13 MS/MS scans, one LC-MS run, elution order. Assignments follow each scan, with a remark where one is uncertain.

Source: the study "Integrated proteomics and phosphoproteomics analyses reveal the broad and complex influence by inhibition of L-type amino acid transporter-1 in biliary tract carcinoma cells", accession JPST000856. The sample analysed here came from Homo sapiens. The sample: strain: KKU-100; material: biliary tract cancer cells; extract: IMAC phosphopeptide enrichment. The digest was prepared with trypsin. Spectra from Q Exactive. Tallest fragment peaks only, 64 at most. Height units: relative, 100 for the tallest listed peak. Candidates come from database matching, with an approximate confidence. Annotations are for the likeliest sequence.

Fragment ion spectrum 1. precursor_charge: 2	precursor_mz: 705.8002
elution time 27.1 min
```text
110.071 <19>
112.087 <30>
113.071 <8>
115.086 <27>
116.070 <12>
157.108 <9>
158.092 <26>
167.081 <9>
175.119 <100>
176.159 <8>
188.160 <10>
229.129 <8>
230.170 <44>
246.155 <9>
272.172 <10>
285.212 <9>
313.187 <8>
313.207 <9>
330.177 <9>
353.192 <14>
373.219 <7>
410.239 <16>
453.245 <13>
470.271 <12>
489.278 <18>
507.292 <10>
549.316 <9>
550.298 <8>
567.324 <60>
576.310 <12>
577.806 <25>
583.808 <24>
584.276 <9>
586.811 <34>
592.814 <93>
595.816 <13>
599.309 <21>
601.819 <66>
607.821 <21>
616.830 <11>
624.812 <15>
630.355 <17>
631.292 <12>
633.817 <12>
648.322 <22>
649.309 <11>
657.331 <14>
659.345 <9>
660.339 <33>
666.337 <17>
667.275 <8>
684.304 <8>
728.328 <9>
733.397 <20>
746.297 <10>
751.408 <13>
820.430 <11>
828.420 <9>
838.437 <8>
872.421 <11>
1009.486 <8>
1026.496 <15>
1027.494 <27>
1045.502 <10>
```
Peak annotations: immonium R-NH3 (112.087), y1-H2O (157.108), y1-NH3 (158.092), y1 (175.119), y2-NH3 (229.129), cleaved tag (230.170), y2 (246.155), y3-NH3 (330.177), y5 (489.278), y6 (576.310), y7-CH4SO (659.345)
Top candidate: (tmt)-M(ox)GS(ph)SM(ox)SAATAR - 55%; (tmt)-M(ox)GSS(ph)M(ox)SAATAR - 30%
Localization is not certain.
Neutral mass: 1409.586 Da

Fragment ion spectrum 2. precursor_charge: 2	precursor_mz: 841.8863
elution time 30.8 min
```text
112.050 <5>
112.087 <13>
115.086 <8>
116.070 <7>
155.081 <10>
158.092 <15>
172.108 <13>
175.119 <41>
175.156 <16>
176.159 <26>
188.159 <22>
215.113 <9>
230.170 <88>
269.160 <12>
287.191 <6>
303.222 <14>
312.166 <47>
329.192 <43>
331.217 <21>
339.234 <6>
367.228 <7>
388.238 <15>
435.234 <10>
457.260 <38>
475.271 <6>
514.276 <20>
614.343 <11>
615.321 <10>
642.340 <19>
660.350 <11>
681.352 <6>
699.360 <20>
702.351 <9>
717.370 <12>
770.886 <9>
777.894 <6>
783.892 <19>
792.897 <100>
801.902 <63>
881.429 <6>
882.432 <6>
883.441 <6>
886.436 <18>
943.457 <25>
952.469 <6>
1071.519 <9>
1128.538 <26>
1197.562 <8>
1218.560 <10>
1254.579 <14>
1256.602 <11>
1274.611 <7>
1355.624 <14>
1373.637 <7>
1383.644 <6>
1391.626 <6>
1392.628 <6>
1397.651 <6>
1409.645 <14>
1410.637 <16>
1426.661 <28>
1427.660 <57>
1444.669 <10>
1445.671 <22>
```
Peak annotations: immonium R-NH3 (112.087), GP internal (155.081), y1-NH3 (158.092), y1 (175.119), y2-NH3 (215.113), cleaved tag (230.170), a1 (303.222), y3-NH3 (312.166), y3 (329.192), b1 (331.217), b2 (388.238), y5 (514.276), y6 (615.321), b5-H3PO4 (642.340), b6-H3PO4 (699.360), y7 (702.351), p-H3PO4++ (792.897), b8-H3PO4 (883.441), y9 (886.436), y10 (943.457), y11 (1071.519), y12 (1128.538), y13-H3PO4 (1197.562), y14-H3PO4 (1254.579), b12-H3PO4 (1256.602)
Top candidate: (tmt)-TGS(ph)GQGPSSTGQPGR - 98%
Explained intensity: 53% | Cleavages seen: 11 of 14 | Neutral mass: 1681.758 Da

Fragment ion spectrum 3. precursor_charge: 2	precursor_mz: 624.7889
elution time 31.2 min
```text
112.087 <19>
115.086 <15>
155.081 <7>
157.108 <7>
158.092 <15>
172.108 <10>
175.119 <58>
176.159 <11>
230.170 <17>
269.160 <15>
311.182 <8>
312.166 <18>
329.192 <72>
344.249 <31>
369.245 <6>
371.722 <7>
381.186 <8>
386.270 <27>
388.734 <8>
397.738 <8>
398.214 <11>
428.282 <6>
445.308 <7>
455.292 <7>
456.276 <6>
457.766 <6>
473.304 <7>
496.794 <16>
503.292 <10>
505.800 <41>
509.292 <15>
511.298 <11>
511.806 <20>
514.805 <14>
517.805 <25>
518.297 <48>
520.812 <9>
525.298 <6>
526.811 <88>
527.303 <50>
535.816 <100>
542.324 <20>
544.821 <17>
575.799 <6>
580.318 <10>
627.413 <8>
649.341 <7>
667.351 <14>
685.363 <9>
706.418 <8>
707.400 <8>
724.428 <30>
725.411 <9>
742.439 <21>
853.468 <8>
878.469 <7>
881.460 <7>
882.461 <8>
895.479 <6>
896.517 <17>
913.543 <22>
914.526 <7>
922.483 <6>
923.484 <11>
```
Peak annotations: immonium R-NH3 (112.087), y1-H2O (157.108), y1-NH3 (158.092), y1 (175.119), cleaved tag (230.170), y3-H2O (311.182), y3-NH3 (312.166), y3 (329.192), b1 (386.270), y4-H3PO4 (398.214), a2 (445.308), b2-H2O (455.292), b2-NH3 (456.276), b2 (473.304), y5-H3PO4 (511.298), b3-H3PO4 (542.324), p-H3PO4++ (575.799)
Top candidate: (tmt)-RSS(ph)LS(ph)PGR - 95%
Explained intensity: 28% | Cleavages seen: 4 of 7 | Neutral mass: 1247.563 Da

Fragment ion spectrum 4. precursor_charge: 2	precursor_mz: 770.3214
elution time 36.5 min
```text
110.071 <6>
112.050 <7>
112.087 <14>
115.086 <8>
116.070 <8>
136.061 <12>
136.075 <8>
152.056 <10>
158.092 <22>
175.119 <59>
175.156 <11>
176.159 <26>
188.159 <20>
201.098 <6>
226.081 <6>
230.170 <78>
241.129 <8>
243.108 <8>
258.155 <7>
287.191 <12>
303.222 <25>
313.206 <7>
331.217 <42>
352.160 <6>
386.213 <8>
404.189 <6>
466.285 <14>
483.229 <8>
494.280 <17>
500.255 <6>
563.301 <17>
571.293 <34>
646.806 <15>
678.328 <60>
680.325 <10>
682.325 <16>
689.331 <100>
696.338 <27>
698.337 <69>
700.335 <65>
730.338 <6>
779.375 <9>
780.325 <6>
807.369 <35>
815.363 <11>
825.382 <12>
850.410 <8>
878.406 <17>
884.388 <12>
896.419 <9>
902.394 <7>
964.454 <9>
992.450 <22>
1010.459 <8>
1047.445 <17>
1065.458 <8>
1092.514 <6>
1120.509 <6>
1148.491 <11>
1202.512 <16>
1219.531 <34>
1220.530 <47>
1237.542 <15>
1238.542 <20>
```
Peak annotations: immonium R-NH3 (112.087), immonium Y (136.075), y1-NH3 (158.092), y1 (175.119), cleaved tag (230.170), y2-CH4SO (258.155), a1 (303.222), b1 (331.217), y3-CH4SO (386.213), a2 (466.285), b2 (494.280), y4-CH4SO (500.255), b3-H3PO4 (563.301), y5-CH4SO (571.293), b4-H3PO4 (678.328), y6-CH4SO (700.335), b5-H3PO4 (807.369), y7-CH4SO (815.363), b6-H3PO4 (878.406), b7-H3PO4 (992.450), b8-H3PO4 (1120.509)
Top candidate: (tmt)-TYS(ph)DEANQM(ox)R - 99%
Explained intensity: 46% | Cleavages seen: 3 of 9 | Neutral mass: 1538.628 Da

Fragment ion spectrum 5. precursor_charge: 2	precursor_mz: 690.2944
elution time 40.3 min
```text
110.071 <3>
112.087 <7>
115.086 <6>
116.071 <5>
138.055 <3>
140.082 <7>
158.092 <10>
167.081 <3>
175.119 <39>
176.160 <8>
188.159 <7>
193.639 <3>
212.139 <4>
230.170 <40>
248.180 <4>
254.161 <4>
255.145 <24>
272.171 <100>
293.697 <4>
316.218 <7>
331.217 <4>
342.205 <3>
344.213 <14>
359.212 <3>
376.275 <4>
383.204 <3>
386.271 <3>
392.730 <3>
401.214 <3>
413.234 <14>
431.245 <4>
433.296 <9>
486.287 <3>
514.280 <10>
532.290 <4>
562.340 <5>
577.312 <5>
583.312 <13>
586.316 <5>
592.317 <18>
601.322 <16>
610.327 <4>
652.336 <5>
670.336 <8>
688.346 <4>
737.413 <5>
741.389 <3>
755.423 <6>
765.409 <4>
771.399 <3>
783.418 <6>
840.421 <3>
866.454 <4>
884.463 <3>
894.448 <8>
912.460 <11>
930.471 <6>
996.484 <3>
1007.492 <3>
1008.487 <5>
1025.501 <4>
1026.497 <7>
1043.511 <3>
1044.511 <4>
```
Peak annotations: immonium R-NH3 (112.087), y1-NH3 (158.092), y1 (175.119), cleaved tag (230.170), y2-H2O (254.161), y2-NH3 (255.145), y2 (272.171), a1 (316.218), b1 (344.213), y3-H2O (383.204), y3 (401.214), b2-H2O (413.234), b2 (431.245), b3-H2O (514.280), b3 (532.290)
Top candidate: (tmt)-NSTS(ph)S(ph)IEPR - 65%; (tmt)-NS(ph)TSS(ph)IEPR - 15%; (tmt)-NS(ph)TS(ph)SIEPR - 10%
Localization is not certain.
Neutral mass: 1378.574 Da

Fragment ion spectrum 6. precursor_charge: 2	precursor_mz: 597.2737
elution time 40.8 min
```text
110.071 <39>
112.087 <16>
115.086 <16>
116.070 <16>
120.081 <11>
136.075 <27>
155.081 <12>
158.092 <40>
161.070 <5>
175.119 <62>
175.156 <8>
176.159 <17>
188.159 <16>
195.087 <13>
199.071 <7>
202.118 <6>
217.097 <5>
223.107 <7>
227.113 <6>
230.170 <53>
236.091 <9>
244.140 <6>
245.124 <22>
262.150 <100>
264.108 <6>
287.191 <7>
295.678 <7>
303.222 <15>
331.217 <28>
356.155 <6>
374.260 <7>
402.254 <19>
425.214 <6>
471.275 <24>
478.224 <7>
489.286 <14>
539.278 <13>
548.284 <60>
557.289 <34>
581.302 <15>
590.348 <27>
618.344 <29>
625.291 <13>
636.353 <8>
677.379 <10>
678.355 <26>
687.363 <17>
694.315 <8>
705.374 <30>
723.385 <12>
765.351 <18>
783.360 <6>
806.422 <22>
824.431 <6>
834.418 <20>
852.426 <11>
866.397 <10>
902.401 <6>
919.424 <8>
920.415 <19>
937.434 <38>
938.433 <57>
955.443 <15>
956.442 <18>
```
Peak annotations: immonium R-NH3 (112.087), immonium F (120.081), y1-NH3 (158.092), y1 (175.119), cleaved tag (230.170), y2-H2O (244.140), y2-NH3 (245.124), y2 (262.150), a1 (303.222), b1 (331.217), a2 (374.260), b2 (402.254), b3-H3PO4 (471.275), y4 (478.224), p-H3PO4++ (548.284), b4-H3PO4 (618.344), y5 (625.291), y6-H3PO4 (694.315), b5-H3PO4 (705.374), y7-H3PO4 (765.351), b6-H3PO4 (834.418)
Top candidate: (tmt)-TAS(ph)FSESR - 75%; (tmt)-TASFS(ph)ESR - 10%; (tmt)-TASFSES(ph)R - 10%
Localization is not certain.
Neutral mass: 1192.533 Da

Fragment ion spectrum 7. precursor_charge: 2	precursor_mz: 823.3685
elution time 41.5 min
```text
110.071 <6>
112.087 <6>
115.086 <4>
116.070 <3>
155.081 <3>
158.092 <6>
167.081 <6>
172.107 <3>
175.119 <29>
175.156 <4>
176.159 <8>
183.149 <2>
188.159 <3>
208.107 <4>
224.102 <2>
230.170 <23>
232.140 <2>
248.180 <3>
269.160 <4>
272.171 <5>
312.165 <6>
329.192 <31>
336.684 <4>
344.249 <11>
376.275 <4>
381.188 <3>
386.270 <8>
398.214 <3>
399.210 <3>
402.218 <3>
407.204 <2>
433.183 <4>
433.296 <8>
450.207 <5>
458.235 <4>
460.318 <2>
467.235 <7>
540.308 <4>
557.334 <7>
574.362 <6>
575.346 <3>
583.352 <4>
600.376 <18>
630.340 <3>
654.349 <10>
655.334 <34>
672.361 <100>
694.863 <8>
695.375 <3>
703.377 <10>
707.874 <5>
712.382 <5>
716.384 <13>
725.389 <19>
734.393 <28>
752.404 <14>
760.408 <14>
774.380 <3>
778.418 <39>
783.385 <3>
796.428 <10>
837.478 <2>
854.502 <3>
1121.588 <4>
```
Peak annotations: immonium R-NH3 (112.087), PG internal (155.081), y1-NH3 (158.092), y1 (175.119), cleaved tag (230.170), y2 (232.140), y3-NH3 (312.165), y3 (329.192), b1 (386.270), y4-H3PO4 (398.214), b3-NH3 (540.308), b3 (557.334), b4-H2O (654.349), b4-NH3 (655.334), b4 (672.361), p-H3PO4++ (774.380)
Top candidate: (tmt)-RGNDPLTS(ph)S(ph)PGR - 55%; (tmt)-RGNDPLT(ph)SS(ph)PGR - 40%
Localization is not certain.
Neutral mass: 1644.722 Da

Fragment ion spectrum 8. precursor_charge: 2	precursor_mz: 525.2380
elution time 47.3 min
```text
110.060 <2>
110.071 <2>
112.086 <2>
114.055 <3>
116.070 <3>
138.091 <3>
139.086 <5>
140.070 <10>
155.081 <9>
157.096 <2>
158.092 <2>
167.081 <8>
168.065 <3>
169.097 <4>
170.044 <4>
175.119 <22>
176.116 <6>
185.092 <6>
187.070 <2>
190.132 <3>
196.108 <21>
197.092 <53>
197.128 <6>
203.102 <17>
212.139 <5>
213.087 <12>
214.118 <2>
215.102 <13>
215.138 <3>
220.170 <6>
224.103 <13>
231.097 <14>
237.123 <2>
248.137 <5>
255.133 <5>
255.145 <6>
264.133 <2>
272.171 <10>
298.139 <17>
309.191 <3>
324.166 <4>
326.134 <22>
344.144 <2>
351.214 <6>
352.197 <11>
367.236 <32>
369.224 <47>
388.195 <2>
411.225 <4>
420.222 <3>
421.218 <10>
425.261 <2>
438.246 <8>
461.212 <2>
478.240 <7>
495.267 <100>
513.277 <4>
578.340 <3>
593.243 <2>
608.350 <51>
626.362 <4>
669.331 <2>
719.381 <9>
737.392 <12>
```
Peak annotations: immonium R-NH3 (112.086), b1 (114.055), y1-NH3 (158.092), y1 (175.119), b2-H2O (197.092), TE-CO internal (203.102), TE-H2O internal (213.087), b2 (215.102), TE internal (231.097), y5-H3PO4++ (248.137), y2-NH3 (255.145), y2 (272.171), b3-H2O (326.134), b3 (344.144), y3-H2O (351.214), y3-NH3 (352.197), y3 (369.224), y4-H3PO4 (438.246), y5-H3PO4 (495.267), y5 (593.243), y6-H3PO4 (608.350), y7-H3PO4 (737.392)
Top candidate: (ac)-ATEIGS(ph)PPR - 99%
Explained intensity: 63% | Cleavages seen: 7 of 8 | Neutral mass: 1048.461 Da

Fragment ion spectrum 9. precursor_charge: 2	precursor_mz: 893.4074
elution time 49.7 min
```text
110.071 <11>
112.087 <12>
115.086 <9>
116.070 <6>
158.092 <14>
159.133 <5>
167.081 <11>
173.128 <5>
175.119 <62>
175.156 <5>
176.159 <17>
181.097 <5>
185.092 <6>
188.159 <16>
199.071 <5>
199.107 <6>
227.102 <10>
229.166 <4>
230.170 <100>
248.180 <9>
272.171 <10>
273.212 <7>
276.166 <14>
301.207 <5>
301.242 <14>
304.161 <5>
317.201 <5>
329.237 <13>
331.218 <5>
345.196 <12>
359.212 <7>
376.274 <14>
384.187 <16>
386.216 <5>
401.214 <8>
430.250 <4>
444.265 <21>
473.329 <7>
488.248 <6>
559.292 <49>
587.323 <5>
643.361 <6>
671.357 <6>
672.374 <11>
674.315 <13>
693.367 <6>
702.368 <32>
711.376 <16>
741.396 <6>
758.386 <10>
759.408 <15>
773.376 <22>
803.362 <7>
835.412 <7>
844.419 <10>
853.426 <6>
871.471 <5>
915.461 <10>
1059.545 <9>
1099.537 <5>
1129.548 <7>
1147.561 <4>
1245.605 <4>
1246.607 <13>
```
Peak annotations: immonium R-NH3 (112.087), y1-NH3 (158.092), y1 (175.119), cleaved tag (230.170), a1 (301.242), y2 (304.161), b1 (329.237), y3-NH3 (384.187), y3 (401.214), b2 (444.265), y4 (488.248), b3 (559.292), b4 (672.374), b5-H2O (741.396), b5 (759.408), y7 (773.376), p-H3PO4++ (844.419), b7-H3PO4 (915.461), y11-H3PO4 (1129.548)
Top candidate: (tmt)-VDDLSSS(ph)PTSSPER - 90%; (tmt)-VDDLSS(ph)SPTSSPER - 10%
Localization is not certain.
Explained intensity: 51% | Cleavages seen: 10 of 13 | Neutral mass: 1784.800 Da

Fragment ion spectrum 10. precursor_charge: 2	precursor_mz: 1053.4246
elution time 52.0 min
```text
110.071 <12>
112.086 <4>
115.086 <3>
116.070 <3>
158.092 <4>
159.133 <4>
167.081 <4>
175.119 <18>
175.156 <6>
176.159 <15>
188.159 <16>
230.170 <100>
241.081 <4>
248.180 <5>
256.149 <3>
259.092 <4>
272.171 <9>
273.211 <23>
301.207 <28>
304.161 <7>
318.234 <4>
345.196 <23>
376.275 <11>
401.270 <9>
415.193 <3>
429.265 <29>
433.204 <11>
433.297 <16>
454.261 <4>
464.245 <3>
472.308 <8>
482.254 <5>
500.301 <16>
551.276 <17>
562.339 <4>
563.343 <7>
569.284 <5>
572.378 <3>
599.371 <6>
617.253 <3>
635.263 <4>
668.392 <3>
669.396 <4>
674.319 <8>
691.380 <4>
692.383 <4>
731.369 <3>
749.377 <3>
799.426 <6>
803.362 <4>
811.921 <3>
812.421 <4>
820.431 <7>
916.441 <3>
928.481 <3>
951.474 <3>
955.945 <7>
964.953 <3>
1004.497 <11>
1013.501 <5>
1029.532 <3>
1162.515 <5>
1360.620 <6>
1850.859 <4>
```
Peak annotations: immonium H (110.071), immonium R-NH3 (112.086), y1-NH3 (158.092), y1 (175.119), cleaved tag (230.170), y2 (304.161), b1 (345.196), y3-H2O (415.193), y3 (433.204), a2 (454.261), b2-H2O (464.245), b2 (482.254), b3-H2O (551.276), b3 (569.284), y5-H2O (617.253), y5 (635.263), b5-H3PO4 (749.377)
Top candidate: (tmt)-DHSPT(ph)PS(ph)VFNSDEER - 55%; (tmt)-DHSPT(ph)PSVFNS(ph)DEER - 20%; (tmt)-DHS(ph)PTPS(ph)VFNSDEER - 15%; (tmt)-DHSPTPS(ph)VFNS(ph)DEER - 5%
Localization is not certain.
Neutral mass: 2104.835 Da

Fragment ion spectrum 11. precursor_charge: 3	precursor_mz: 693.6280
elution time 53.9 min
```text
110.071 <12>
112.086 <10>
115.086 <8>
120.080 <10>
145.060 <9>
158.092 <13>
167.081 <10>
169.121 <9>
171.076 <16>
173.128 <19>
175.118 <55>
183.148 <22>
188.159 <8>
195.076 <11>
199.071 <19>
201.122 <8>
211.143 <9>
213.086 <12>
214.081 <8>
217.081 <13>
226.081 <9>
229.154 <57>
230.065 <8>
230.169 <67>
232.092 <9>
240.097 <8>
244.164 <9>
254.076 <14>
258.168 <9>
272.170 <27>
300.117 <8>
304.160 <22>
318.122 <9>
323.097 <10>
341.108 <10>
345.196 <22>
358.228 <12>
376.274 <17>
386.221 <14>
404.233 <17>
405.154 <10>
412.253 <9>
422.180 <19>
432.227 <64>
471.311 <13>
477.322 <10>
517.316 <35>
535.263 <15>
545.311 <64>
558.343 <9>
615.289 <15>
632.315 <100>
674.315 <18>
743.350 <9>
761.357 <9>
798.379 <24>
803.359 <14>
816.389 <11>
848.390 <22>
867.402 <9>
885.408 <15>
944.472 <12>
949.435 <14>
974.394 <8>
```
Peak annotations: immonium R-NH3 (112.086), y1-NH3 (158.092), SI-CO internal (173.128), y1 (175.118), PL-CO internal (183.148), SE-H2O internal (199.071), SI internal (201.122), PL internal (211.143), SE internal (217.081), cleaved tag (230.169), y2-NH3 (318.122), b1 (345.196), a2 (404.233), y3-NH3 (405.154), y3 (422.180), b2 (432.227), a3 (517.316), y4 (535.263), b3 (545.311), y5-NH3 (615.289), y5 (632.315), y6-H2O (743.350), y6 (761.357), b6-H3PO4 (816.389), y7 (848.390), y8 (949.435)
Top candidate: (tmt)-DSISS(ph)DSETSEPLSC(cam)R - 50%; (tmt)-DSIS(ph)SDSETSEPLSC(cam)R - 35%; (tmt)-DSISSDS(ph)ETSEPLSC(cam)R - 15%
Localization is not certain.
Neutral mass: 2077.862 Da

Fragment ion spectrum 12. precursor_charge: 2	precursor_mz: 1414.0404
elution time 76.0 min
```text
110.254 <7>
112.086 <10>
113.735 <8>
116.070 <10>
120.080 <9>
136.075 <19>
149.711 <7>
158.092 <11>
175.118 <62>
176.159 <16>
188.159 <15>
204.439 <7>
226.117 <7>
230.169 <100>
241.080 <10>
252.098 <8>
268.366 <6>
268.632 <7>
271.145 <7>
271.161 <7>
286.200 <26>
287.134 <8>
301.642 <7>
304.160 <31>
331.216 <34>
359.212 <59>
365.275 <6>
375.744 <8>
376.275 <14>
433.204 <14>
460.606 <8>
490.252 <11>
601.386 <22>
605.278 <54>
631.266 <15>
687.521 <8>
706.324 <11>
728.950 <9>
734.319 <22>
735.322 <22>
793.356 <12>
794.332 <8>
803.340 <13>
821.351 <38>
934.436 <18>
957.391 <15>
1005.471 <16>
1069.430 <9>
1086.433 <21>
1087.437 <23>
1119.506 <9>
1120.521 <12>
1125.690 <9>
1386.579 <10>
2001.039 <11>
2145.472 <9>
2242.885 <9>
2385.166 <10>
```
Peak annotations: immonium R-NH3 (112.086), immonium Y (136.075), y1-NH3 (158.092), y1 (175.118), cleaved tag (230.169), y2-NH3 (287.134), y2 (304.160), a1 (331.216), b1 (359.212), y3 (433.204), b2 (490.252), b3 (605.278), y5-H3PO4 (631.266), a4 (706.324), b4 (734.319), a5 (793.356), y6-H3PO4 (794.332), b5-H2O (803.340), b5 (821.351), b6 (934.436), y7-H3PO4 (957.391), b7 (1005.471), y8-H3PO4 (1086.433), y8-H3PO4 isotope (1087.437), b8 (1119.506)
Top candidate: (tmt)-EMDESLANLS(ph)EDEYYS(ph)EEER - 99%
Explained intensity: 65% | Cleavages seen: 11 of 19 | Neutral mass: 2826.066 Da

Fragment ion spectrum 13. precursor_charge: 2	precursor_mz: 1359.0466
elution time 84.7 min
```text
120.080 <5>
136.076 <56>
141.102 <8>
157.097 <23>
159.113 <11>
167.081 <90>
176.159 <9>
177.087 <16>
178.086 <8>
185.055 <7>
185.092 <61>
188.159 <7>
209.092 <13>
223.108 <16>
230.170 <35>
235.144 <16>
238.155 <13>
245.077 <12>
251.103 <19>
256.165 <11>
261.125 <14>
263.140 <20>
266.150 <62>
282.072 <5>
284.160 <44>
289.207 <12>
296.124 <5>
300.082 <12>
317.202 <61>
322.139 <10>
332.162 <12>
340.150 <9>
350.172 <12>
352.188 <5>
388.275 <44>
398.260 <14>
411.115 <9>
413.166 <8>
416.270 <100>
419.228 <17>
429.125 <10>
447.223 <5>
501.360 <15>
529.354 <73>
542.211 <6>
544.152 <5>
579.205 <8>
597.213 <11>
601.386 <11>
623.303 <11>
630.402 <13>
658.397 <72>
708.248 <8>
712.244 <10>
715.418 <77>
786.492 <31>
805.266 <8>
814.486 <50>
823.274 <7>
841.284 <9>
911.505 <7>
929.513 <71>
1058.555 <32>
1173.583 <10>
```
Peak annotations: immonium Y (136.076), GV internal (157.097), PS-H2O internal (167.081), y2 (177.087), PS internal (185.092), YS-CO internal (223.108), cleaved tag (230.170), VY-CO internal (235.144), DE internal (245.077), YS internal (251.103), VY internal (263.140), PSV-H2O internal (266.150), PSV internal (284.160), a1 (289.207), b1 (317.202), y3-H2O (322.139), SVY-H2O internal (332.162), y3 (340.150), SVY internal (350.172), a2 (388.275), b2-H2O (398.260), b2 (416.270), PSVY internal (447.223), a3 (501.360), b3 (529.354), y6 (623.303), a4 (630.402), b4 (658.397), b5 (715.418), a6 (786.492), b6 (814.486), b7-H2O (911.505), b7 (929.513), b8 (1058.555), b9 (1173.583)
Top candidate: (tmt)-SVIEGVDEDS(ph)DIS(ph)DDEPSVYSA - 65%; (tmt)-SVIEGVDEDS(ph)DISDDEPS(ph)VYSA - 25%; (tmt)-SVIEGVDEDSDIS(ph)DDEPS(ph)VYSA - 5%
Localization is not certain.
Neutral mass: 2716.079 Da